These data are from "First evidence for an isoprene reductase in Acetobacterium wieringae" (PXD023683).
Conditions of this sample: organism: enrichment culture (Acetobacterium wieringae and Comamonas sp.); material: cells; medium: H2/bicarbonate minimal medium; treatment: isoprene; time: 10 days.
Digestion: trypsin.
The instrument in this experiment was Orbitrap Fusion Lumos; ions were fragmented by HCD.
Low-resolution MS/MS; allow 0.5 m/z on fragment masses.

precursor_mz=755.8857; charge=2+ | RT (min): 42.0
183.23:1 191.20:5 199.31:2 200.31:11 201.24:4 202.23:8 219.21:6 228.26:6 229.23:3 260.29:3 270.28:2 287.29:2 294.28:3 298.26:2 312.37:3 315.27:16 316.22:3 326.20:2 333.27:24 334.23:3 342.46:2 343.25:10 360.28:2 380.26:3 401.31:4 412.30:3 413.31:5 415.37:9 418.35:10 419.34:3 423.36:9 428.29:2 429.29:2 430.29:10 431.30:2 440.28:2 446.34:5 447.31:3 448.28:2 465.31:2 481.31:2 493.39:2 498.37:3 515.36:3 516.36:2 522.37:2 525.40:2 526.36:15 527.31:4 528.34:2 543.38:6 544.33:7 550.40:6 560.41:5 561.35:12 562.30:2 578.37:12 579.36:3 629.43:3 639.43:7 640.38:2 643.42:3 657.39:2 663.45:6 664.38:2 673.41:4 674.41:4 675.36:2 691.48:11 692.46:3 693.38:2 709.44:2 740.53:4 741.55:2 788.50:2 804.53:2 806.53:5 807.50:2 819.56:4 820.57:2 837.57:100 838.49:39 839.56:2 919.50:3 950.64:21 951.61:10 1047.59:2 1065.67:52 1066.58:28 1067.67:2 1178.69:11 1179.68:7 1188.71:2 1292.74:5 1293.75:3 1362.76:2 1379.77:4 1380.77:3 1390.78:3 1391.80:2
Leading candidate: MSNIDIPTLCYLK
Chance of being right: 0.99
Lower-ranked matches: none
PTMs: none
Formula: C67H111N15O20S2
Matched intensity: 67%
Residues the ladder does not order: L12-K13
Annotation: 837.57 (y7); 1065.67 (y9); 838.49 (y7 isotope); 1066.58 (y9 isotope); 333.27 (b3); 950.64 (y8); 315.27 (b3-H2O); 526.36 (y4); 561.35 (b5); 1178.69 (y10); 951.61 (y8 isotope); 418.35 (a4); 423.36 (y3); 639.43 (y5); 544.33 (b5-NH3); 1179.68 (y10 isotope); 219.21 (b2); 543.38 (b5-H2O); 191.20 (a2); 446.34 (b4); 1292.74 (y11); 1379.77 (y12); 740.53 (y6); 819.56 (y7-H2O); 674.41 (b6); 527.31 (y4 isotope); 1293.75 (y11 isotope); 260.29 (y2); 1380.77 (y12 isotope); 562.30 (b5 isotope); 640.38 (y5 isotope); 428.29 (b4-H2O); 657.39 (b6-NH3); 741.55 (y6 isotope); 675.36 (b6 isotope)